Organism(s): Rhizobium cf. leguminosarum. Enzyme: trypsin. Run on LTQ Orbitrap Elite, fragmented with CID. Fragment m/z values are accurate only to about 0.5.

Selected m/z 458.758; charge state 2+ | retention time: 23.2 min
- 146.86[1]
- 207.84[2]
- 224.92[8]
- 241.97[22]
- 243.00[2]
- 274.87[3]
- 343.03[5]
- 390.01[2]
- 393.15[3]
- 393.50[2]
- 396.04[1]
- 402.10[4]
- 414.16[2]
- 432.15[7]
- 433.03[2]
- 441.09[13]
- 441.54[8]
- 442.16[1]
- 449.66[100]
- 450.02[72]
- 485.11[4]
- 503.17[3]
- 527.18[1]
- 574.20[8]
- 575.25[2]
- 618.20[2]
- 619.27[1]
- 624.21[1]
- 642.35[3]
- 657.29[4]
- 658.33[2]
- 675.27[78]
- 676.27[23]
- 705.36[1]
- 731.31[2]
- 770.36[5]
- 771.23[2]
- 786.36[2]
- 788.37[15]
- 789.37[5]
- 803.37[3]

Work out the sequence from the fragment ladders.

The precursor is at m/z 458.758, its charge is 2+, and its neutral mass is 915.501 Da.

y ions, from the C-terminus, starting at water plus a proton (19.018):
y 390.01: +370.99 = residues not identified by this step
y 503.17: +113.16 = L/I
y 574.20: +71.03 = A
y 675.27: +101.07 = T
y 803.37: +128.10 = K/Q
Remaining mass between the last y ion and MH+: 113.14 = L/I

Here is the b series, read from the N-terminus and starting from a proton (1.007):
b2 241.97: +240.96 = tentatively K/Q + L/I, order unknown
b3 343.03: +101.06 = T
b 642.35: +299.32 = tentatively L/I + W, order unknown
b 770.36: +128.01 = tentatively K/Q, or A + G, order unknown
(MH+ - H2O) less the final b ion: 128.14 = K/Q

Between the cleavages of b 642.35 and y 390.01, by the precursor mass: 114.84 = D

Result: L(K/Q)TALD{128.01}(K/Q), incomplete where a mass is shown. Leu and Ile weigh the same, so both are written L.

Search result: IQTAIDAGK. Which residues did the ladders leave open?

AG accounts for the 128.01 gap (calc. 128.059).
Calculated mass 915.503 Da; observed 915.501 Da.

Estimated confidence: 0.99
Annotation: 390.01 = y4; 503.17 = y5 +I; 574.20 = y6 +A; 675.27 = y7 +T; 803.37 = y8 +Q; 402.10 = y8²⁺; 241.97 = b2 +IQ; 343.03 = b3 +T; 642.35 = b6 +AID; 770.36 = b8 +AG; 485.11 = y5-H2O; 657.29 = y7-H2O; 393.15 = y8-H2O²⁺; 224.92 = b2-NH3; 449.66 = precursor-H2O²⁺; 575.25 = y6 iso1; 676.27 = y7 iso1; 771.23 = b8 iso1